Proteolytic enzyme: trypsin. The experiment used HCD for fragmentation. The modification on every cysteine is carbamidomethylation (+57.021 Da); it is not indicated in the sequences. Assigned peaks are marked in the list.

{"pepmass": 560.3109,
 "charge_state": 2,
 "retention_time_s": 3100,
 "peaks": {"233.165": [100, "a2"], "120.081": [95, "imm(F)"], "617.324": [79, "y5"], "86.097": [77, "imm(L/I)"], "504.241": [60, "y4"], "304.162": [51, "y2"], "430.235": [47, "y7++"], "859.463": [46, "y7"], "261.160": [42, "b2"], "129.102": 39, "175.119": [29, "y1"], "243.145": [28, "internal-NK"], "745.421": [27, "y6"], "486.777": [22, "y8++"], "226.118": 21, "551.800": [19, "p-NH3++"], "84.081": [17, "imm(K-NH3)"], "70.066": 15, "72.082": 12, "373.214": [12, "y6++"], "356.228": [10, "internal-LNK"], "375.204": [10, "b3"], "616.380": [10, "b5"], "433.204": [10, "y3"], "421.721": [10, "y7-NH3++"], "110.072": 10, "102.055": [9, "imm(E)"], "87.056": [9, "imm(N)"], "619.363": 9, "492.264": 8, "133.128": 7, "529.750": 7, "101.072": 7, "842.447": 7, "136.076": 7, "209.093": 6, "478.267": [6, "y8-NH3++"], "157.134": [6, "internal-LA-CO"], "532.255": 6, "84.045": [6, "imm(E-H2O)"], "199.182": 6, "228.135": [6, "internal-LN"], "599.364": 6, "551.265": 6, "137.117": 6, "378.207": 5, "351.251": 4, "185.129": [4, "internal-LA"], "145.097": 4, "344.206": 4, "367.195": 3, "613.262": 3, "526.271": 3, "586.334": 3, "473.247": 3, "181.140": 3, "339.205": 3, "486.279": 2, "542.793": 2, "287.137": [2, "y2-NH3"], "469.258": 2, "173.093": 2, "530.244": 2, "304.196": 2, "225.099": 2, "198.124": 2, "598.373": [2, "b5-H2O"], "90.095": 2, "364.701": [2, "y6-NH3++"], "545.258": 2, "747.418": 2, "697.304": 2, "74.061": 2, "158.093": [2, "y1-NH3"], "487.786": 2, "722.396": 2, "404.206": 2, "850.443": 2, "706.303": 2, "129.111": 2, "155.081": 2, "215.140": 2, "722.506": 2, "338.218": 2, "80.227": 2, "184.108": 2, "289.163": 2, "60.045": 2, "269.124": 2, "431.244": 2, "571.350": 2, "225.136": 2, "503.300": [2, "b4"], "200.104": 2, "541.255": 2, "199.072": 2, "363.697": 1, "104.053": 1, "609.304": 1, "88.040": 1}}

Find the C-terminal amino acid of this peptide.
Arginine (R)

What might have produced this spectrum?
FLNKLAEER [very strong]